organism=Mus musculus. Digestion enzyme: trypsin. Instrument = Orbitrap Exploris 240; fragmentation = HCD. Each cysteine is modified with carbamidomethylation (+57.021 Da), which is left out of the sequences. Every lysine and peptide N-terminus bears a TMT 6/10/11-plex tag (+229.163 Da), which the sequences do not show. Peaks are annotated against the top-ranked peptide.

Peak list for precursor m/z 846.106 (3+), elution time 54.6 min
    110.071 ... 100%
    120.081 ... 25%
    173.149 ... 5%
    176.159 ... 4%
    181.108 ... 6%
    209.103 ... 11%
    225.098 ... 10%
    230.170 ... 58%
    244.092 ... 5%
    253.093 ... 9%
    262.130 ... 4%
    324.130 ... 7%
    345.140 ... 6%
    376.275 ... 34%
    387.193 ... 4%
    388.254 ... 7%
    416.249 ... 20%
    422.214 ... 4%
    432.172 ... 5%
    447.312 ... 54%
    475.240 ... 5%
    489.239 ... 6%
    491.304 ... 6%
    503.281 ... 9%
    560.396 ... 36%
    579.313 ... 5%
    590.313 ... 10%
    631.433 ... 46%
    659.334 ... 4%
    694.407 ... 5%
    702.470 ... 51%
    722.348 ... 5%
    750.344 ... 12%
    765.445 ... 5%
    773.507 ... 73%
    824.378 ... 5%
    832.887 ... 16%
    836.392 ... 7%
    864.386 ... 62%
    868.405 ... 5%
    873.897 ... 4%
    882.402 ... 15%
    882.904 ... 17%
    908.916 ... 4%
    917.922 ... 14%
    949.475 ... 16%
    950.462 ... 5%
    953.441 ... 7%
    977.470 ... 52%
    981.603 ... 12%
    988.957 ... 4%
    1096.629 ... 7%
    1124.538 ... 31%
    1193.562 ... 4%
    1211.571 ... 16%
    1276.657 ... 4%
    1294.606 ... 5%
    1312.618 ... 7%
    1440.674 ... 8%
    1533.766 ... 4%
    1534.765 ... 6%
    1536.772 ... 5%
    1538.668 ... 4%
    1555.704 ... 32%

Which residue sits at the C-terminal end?
K, that is, lysine.

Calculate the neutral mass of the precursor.
Neutral mass: 2535.296 Da; formula: (m/z − 1.00728) × 3.

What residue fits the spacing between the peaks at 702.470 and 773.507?
The residue mass of alanine (A) is 71.037, which matches the gap of 71.037.

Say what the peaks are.
imm. H 110.071
imm. F 120.081
internal-HA-CO 181.108
internal-HA 209.103
internal-DH-CO 225.098
whole tag 230.170
internal-QD 244.092
internal-DH 253.093
internal-DHA 324.130
internal-TQD 345.140
y1 376.275
a1 388.254
b1 416.249
internal-STQD 432.172
y2 447.312
y8²⁺ 491.304
b2 503.281
y3 560.396
b3 590.313
y4 631.433
y5 702.470
a4 722.348
b4 750.344
y6 773.507
a5 836.392
b5 864.386
b13-NH3²⁺ 873.897
b13²⁺ 882.402
b13²⁺ isotope 882.904
b14-H2O²⁺ 908.916
b14²⁺ 917.922
a6 949.475
b15²⁺ 953.441
b6 977.470
y8 981.603
b16²⁺ 988.957
y9 1096.629
b7 1124.538
b8-H2O 1193.562
b8 1211.571
b9-H2O 1294.606
b9 1312.618
b10 1440.674
b11-NH3 1538.668
b11 1555.704

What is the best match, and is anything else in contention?
- WSSCNIFSTQDHAAAAIAK | near certain, 99%